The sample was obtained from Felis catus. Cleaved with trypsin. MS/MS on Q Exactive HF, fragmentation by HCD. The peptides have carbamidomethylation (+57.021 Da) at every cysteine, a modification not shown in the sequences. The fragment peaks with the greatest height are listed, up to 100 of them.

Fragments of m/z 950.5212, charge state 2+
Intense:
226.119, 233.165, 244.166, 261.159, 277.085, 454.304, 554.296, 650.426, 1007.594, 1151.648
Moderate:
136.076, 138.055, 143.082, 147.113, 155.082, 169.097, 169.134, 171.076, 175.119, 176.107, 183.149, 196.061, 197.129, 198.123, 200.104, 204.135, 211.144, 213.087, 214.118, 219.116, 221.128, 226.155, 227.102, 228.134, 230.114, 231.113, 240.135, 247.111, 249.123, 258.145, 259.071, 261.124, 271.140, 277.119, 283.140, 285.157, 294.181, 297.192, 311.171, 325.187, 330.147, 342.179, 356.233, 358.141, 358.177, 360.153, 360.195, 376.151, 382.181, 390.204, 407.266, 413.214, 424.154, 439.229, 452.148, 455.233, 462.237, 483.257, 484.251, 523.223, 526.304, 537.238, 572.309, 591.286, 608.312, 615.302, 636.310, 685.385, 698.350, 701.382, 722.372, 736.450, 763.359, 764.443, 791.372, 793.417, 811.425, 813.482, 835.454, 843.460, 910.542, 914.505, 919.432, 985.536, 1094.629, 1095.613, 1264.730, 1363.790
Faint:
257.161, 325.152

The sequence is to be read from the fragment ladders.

Converting the precursor at m/z 950.5212 (2+) to neutral mass gives 1899.028 Da.

From the C-terminus, the y series, with water plus one proton (19.018) as its origin:
y1 147.113: +128.095 = K
y2 244.166: +97.053 = P
y4 454.304: +210.138 = perhaps L/I + P (order unknown)
y6 650.426: +196.122 = perhaps P + V (order unknown)
y7 813.482: +163.056 = Y
y8 910.542: +97.060 = P
y9 1007.594: +97.052 = P
y10 1094.629: +87.035 = S
y11 1151.648: +57.019 = G
y12 1264.730: +113.082 = L/I
y13 1363.790: +99.060 = V
From the final y ion to the full peptide (MH+): 536.25 = a gap of unknown composition

In the b series, reading runs from the N-terminus and begins at a proton (1.007):
b2 261.159: +260.152 = perhaps F + L/I (order unknown)
b3 390.204: +129.045 = E
b4 537.238: +147.034 = M(+15.99)
b5 636.310: +99.072 = V

Combined: (260.152 Da)EM[Oxidation]VLGSPPY(196.122 Da)(210.138 Da)PK. These steps give only the mass of each gap. Leu and Ile weigh the same, so both are written L.

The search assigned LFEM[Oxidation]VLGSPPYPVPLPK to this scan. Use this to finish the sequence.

LF weighs 260.152, for the gap of 260.152.
PV weighs 196.121, for the gap of 196.122.
PL weighs 210.137, for the gap of 210.138.
The whole peptide comes to 1899.022 Da, against 1899.028 measured.

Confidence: high, 99%
Assignments: 147.113: y1 | 244.166: y2 | 454.304: y4 | 650.426: y6 | 813.482: y7 | 910.542: y8 | 1007.594: y9 | 1094.629: y10 | 1151.648: y11 | 1264.730: y12 | 1363.790: y13 | 261.159: b2 | 390.204: b3 | 537.238: b4 | 636.310: b5 | 226.155: y2-H2O | 572.309: b5-CH4SO | 233.165: a2 | 608.312: a5 | 169.134: internal-PV-CO | 183.149: internal-PL-CO | 197.129: internal-PV | 211.144: internal-PL | 219.116: internal-M[Oxidation]V-CO | 240.135: internal-LGS-H2O | 247.111: internal-M[Oxidation]V | 249.123: internal-FE-CO | 258.145: internal-LGS | 261.124: internal-PY | 277.085: internal-EM[Oxidation] | 277.119: internal-FE | 294.181: internal-PVP | 358.177: internal-PPY | 360.195: internal-M[Oxidation]VL | 407.266: internal-PVPL | 424.154: internal-FEM[Oxidation] | 455.233: internal-PPYP | 523.223: internal-FEM[Oxidation]V | 554.296: internal-PPYPV | 136.076: immonium Y